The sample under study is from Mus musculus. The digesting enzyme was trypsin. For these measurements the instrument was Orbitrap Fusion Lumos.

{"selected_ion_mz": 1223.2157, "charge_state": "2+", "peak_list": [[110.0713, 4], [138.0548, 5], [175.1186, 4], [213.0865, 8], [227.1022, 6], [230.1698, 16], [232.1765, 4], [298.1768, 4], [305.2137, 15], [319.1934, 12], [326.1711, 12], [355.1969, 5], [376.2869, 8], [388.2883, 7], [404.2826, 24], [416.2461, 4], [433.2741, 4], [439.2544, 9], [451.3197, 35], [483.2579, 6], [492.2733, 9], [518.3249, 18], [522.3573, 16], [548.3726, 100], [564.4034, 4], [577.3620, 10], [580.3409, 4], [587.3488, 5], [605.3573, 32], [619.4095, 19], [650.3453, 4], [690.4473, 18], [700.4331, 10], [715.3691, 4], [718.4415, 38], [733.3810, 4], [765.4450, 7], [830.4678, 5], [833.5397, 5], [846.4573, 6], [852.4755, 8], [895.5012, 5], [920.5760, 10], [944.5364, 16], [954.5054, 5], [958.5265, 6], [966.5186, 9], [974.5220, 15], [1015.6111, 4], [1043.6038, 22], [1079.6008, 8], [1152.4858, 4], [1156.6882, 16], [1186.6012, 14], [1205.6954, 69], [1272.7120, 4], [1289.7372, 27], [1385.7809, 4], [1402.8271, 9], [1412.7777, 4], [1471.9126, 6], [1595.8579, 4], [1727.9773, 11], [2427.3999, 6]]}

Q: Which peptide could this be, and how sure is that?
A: [+304.2071]-VNSLPEVLPILNSNEAK[+304.2071]
Confidence in the match: 0.99
Other candidates: none

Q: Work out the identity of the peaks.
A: {"y1": 451.3197, "y2": 522.3573, "y4": 765.4450, "y5": 852.4755, "y6": 966.5186, "y7": 1079.6008, "y9": 1289.7372, "y10": 1402.8271, "y13": 1727.9773, "b1": 404.2826, "b2": 518.3249, "b3": 605.3573, "b4": 718.4415, "b6": 944.5364, "b7": 1043.6038, "b8": 1156.6882, "y9-NH3": 1272.7120, "b3-H2O": 587.3488, "b4-H2O": 700.4331, "a1": 376.2869, "a3": 577.3620, "a4": 690.4473, "a7": 1015.6111, "int. PE": 227.1022, "int. SLP": 298.1768, "int. PEV": 326.1711, "int. LPEV": 439.2544, "whole tag": 305.2137}

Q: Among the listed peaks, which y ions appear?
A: y1, y2, y4, y5, y6, y7, y9, y10 and y13.

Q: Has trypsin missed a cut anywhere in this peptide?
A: No.